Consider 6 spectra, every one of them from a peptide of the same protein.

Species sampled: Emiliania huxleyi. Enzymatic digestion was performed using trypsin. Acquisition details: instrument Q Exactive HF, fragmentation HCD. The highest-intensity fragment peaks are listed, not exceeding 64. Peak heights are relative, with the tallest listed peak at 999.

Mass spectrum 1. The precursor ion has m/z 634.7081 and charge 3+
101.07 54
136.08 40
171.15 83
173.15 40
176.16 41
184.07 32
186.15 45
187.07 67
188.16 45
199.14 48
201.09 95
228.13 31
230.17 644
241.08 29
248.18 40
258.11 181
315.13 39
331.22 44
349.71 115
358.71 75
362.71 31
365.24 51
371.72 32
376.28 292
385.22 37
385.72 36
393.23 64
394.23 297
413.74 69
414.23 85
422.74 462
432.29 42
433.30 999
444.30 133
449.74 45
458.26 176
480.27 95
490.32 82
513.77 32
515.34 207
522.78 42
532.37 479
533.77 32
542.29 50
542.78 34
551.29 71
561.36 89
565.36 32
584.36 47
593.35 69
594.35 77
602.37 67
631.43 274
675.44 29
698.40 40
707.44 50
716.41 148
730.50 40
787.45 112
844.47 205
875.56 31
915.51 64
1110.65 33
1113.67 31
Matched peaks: 171.15: internal VV-CO, 187.07: internal EG, 199.14: internal VV, 201.09: internal AE, 228.13: internal GAV, 230.17: cleaved tag, 258.11: internal GAE, 315.13: internal GAEG, 331.22: b1, 376.28: y1, 433.30: y2, 444.30: b2, 515.34: b3, 532.37: y3, 584.36: b4-H2O, 602.37: b4, 631.43: y4, 698.40: b5-H2O, 716.41: b5, 730.50: y5, 787.45: b6, 844.47: b7, 915.51: b8
First choice: (+229.16)-TIASNAGAEGAVVVGK(+229.16), probability 99%

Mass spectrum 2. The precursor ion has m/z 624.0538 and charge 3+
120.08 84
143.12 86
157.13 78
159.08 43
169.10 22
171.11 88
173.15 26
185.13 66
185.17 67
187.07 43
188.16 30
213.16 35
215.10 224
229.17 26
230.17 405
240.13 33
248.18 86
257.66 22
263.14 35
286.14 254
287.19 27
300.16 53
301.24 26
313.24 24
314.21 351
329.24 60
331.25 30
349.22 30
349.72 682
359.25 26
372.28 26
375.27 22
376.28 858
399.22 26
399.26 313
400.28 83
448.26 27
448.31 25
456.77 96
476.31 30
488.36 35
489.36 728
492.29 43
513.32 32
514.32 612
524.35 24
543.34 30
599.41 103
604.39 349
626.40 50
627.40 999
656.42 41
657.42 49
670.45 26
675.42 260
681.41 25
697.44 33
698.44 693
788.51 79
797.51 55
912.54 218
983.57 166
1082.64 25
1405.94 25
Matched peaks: 143.12: internal AV-CO, 157.13: internal LA-CO, 159.08: internal DA-CO, 171.11: internal AV, 185.13: internal LA, 185.17: internal VL-CO, 187.07: internal DA, 213.16: internal VL, 215.10: internal VD, 230.17: cleaved tag, 286.14: internal AVD, 287.19: b1, 300.16: internal LAD, 359.25: y1-NH3, 372.28: a2, 376.28: y1, 399.22: internal LAVD, 400.28: b2, 489.36: y2, 514.32: b3, 599.41: a4, 604.39: y3, 627.40: b4, 670.45: a5, 675.42: y4, 681.41: b5-NH3, 698.44: b5, 788.51: y5, 797.51: b6, 912.54: b7, 983.57: b8, 1082.64: b9
First choice: (+229.16)-GINLAVDAVLADLK(+229.16), probability 99%

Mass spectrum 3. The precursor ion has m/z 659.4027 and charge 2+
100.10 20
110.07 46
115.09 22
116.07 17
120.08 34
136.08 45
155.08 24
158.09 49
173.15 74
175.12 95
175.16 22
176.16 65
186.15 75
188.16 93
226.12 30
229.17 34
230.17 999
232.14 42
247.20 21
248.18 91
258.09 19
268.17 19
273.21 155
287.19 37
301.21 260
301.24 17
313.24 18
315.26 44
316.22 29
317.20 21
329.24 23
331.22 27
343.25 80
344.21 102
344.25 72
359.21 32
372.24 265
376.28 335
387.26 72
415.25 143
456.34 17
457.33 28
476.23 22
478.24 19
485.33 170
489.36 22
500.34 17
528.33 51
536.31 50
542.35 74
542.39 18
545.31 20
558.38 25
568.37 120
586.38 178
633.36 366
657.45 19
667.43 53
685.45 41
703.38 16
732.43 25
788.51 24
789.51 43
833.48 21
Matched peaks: 230.17: cleaved tag, 258.09: internal PC(+57.02), 273.21: a1, 301.21: b1, 344.25: a2, 372.24: b2, 376.28: y1, 457.33: a3, 485.33: b3, 536.31: y2, 558.38: a4, 568.37: b4-H2O, 586.38: b4, 633.36: y3, 657.45: a5, 667.43: b5-H2O, 685.45: b5, 732.43: y4, 833.48: y5
First choice: (+229.16)-AALTVPC(+57.02)K(+229.16), probability 99%

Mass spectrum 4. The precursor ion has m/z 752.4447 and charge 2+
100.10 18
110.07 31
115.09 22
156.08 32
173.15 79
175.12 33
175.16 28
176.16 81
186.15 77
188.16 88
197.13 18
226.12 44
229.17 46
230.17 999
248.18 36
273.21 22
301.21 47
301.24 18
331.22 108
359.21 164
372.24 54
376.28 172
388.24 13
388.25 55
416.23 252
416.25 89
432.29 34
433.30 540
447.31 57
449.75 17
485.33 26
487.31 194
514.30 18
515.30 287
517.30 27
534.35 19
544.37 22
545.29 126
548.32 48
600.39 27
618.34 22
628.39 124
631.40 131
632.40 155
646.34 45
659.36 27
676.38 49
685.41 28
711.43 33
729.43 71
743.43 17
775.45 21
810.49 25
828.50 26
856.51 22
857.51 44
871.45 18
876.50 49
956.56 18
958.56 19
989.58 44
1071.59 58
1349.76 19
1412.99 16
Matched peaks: 230.17: cleaved tag, 331.22: a1, 359.21: b1, 376.28: y1, 388.24: a2, 416.23: b2, 433.30: y2, 487.31: a3, 515.30: b3, 548.32: y3, 600.39: a4, 628.39: b4, 659.36: y4-NH3, 676.38: y4, 711.43: b5-H2O, 729.43: b5, 743.43: precursor-H2O^2, 775.45: y5, 810.49: b6-H2O, 828.50: b6, 876.50: y6, 956.56: b7, 989.58: y7, 1071.59: b8
First choice: (+229.16)-EGVITVQDGK(+229.16), probability 99%
Probable second peptide in the scan: (+229.16)-WETPQPSAK(+229.16), 2+, precursor 751.43. Ions: 447.31: y2, 534.35: y3, 545.29: b2, 631.40: y4, 646.34: b3, 856.51: y6, 871.45: b5

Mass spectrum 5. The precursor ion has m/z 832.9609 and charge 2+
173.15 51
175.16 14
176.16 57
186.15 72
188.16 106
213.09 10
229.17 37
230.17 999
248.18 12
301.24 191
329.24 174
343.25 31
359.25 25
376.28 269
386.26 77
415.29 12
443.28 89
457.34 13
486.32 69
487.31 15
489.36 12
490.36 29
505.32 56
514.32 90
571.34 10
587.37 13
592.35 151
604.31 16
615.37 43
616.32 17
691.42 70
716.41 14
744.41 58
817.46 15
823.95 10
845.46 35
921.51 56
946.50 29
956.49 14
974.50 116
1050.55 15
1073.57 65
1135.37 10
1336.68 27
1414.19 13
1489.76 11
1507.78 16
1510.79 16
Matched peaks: 230.17: cleaved tag, 301.24: a1, 329.24: b1, 359.25: y1-NH3, 376.28: y1, 386.26: b2, 415.29: a3, 443.28: b3, 486.32: a4, 487.31: y2-H2O, 505.32: y2, 514.32: b4, 587.37: a5, 592.35: y3, 615.37: b5, 691.42: y4, 716.41: a6, 744.41: b6, 817.46: a7, 823.95: precursor-H2O^2, 845.46: b7, 921.51: y6, 946.50: a8, 956.49: b8-H2O, 974.50: b8, 1050.55: y7, 1073.57: b9, 1336.68: y11
First choice: (+229.16)-VGGATETEVSEK(+229.16), probability 99%

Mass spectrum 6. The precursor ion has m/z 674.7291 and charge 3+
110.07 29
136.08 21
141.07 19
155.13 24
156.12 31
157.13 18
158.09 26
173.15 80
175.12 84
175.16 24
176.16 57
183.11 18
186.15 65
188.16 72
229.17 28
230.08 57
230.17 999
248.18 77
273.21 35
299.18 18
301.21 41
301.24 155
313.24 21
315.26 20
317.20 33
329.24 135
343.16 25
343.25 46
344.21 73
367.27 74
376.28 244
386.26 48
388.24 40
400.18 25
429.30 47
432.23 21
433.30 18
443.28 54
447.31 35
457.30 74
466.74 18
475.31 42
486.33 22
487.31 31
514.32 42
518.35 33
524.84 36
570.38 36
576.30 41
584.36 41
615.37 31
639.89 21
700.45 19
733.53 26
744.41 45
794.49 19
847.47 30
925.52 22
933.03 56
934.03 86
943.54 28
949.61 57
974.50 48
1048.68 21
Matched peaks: 230.17: cleaved tag, 301.24: a1, 329.24: b1, 367.27: y2^2, 376.28: y1, 386.26: b2, 443.28: b3, 475.31: y4^2, 486.33: a4, 514.32: b4, 524.84: y5^2, 615.37: b5, 639.89: y7^2, 733.53: y2, 744.41: b6, 847.47: y12^2, 949.61: y4, 974.50: b8, 1048.68: y5
First choice: (+229.16)-VGGATETEVSEK(+229.16)K(+229.16), probability 99%

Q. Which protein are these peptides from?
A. Heat shock protein 60 (EMIHUDRAFT_459873, R1D6F2).

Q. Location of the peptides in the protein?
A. GINLAVDAVLADLK (160-173), EGVITVQDGK (213-222), VGGATETEVSEK (401-412), VGGATETEVSEKK (401-413), AALTVPCK (465-472), TIASNAGAEGAVVVGK (473-488).

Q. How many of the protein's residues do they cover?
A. Of the 504 residues in the protein, the peptides cover 61, or 12%.